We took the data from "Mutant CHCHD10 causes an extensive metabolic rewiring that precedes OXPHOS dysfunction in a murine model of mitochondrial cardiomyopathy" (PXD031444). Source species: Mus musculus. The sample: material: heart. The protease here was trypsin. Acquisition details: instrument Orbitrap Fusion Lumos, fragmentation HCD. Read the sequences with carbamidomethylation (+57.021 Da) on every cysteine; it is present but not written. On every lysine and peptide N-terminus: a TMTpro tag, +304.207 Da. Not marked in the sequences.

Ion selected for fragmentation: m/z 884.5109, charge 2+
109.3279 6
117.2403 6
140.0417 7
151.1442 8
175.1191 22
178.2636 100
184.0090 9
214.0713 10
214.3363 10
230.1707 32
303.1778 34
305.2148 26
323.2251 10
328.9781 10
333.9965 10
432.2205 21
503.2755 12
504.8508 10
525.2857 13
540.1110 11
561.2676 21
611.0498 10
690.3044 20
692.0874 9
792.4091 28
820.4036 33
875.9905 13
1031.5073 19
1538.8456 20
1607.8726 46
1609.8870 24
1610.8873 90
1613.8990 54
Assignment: KVLEEEEQR, 99%
Theoretical neutral mass: 1767.0024 Da
Share of listed intensity explained: 23%
Backbone bonds with an ion: 6 of 8
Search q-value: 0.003
Protein: Caldesmon 1 (Cald1, E9QA15)
Precursor neutral mass: 1767.007 Da
Stretches of unproven order: V2-E4
Peak identities: 175.12 y1, 303.18 y2, 305.21 tag ion, 432.22 y3, 561.27 y4, 690.30 y5, 875.99 precursor-NH3²⁺, 1031.51 y8